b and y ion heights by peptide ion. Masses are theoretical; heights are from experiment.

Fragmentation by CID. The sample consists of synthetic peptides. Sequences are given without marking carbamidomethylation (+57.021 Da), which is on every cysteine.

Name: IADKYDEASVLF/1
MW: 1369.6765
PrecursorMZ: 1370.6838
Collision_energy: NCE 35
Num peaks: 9
591.314 6 b5+
706.341 12 b6+
835.383 13 b7+
906.420 31 b8+
993.452 14 b9+
1071.536 5 y9+
1092.521 100 b10+
1186.563 4 y10+
1205.605 100 b11+

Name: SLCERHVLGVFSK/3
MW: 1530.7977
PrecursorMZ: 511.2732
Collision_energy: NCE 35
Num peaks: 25
201.123 4 b2+
234.145 3 y2+
361.154 2 b3+
375.231 2 y7++
381.213 5 y3+
392.182 26 b6++
441.716 44 b7++
443.761 2 y8++
480.282 4 y4+
490.197 5 b4+
498.258 22 b8++
521.811 9 y9++
526.769 9 b9++
537.303 23 y5+
576.303 17 b10++
586.333 9 y10++
646.298 3 b5+
649.837 9 b11++
650.387 49 y6+
666.348 100 y11++
693.353 14 b12++
722.890 2 y12++
749.456 8 y7+
783.357 17 b6+
882.425 2 b7+

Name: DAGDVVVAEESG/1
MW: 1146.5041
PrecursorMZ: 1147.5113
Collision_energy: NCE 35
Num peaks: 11
557.257 9 b6+
591.262 6 y6+
656.325 26 b7+
690.330 4 y7+
727.362 17 b8+
789.399 1 y8+
856.405 36 b9+
904.426 2 y9+
961.447 2 y10+
985.447 66 b10+
1072.479 100 b11+

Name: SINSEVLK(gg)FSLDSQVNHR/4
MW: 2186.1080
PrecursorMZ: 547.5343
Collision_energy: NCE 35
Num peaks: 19
201.123 3 b2+
370.694 2 y6++
428.207 2 y7++
482.248 8 y11+++
484.749 5 y8++
493.269 2 b8++
519.943 7 y12+++
525.289 1 y4+
528.265 9 y9++
531.241 2 b5+
601.799 14 y10++
610.320 1 b10++
624.990 8 y15+++
630.309 2 b6+
663.005 100 y16+++
666.862 1 b11++
700.699 1 y17+++
722.868 2 y11++
779.410 2 y12++